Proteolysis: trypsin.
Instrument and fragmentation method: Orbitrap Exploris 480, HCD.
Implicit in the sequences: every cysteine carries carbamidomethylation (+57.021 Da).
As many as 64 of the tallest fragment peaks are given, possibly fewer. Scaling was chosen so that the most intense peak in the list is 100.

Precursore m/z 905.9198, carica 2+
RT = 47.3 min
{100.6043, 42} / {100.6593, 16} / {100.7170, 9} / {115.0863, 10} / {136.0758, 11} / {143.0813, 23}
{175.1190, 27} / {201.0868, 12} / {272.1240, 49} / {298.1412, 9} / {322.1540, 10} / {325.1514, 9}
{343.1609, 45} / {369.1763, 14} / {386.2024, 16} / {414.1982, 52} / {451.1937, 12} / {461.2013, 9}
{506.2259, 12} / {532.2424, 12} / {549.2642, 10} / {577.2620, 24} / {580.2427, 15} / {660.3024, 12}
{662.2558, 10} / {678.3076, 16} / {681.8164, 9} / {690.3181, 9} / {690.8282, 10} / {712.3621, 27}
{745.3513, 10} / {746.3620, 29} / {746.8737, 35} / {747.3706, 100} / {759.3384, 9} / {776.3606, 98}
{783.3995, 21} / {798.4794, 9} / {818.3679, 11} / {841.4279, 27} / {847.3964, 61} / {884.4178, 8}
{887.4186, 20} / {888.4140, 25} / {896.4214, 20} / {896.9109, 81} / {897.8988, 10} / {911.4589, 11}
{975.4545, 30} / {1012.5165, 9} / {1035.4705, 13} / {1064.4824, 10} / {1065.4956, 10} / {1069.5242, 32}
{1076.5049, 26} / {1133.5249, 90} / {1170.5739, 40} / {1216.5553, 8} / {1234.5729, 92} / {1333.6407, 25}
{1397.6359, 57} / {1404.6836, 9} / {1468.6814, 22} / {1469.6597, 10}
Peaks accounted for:
- y1 +R, 175.1190
- y2 +M[Oxidation], 322.1540
- y3 +E, 451.1937
- y4 +E, 580.2427
- y6 +PV, 776.3606
- y7 +A, 847.3964
- y8 +Q, 975.4545
- y9 +T, 1076.5049
- y10 +G, 1133.5249
- y11 +T, 1234.5729
- y12 +Y, 1397.6359
- y13 +A, 1468.6814
- b2 +AA, 143.0813
- b3 +E, 272.1240
- b4 +A, 343.1609
- b5 +A, 414.1982
- b6 +Y, 577.2620
- b7 +T, 678.3076
- b11, 1035.4705
- y6-CH4SO, 712.3621
- y6-NH3, 759.3384
- y7-CH4SO, 783.3995
- y8-CH4SO, 911.4589
- y10-CH4SO, 1069.5242
- y11-CH4SO, 1170.5739
- y11-H2O, 1216.5553
- y12-CH4SO, 1333.6407
- y12-H2O^2, 690.3181
- y13-CH4SO, 1404.6836
- b4-H2O, 325.1514
- b7-H2O, 660.3024
- b9-H2O, 818.3679
- a2, 115.0863
- a5, 386.2024
- a6, 549.2642
- prec-H2O^2, 896.9109
- internal AE, 201.0868
- Imm-Y, 136.0758
Possible peptides:
1. AAEAAYTGTQAPVEEM[Oxidation]R, probability 0.99
Molecular formula: C75H119N21O29S
Mass error: +2.6 ppm
Bond coverage: 14 of 16
Precursor neutral mass: 1809.825 Da
Order not fixed by the main ion series: P12-V13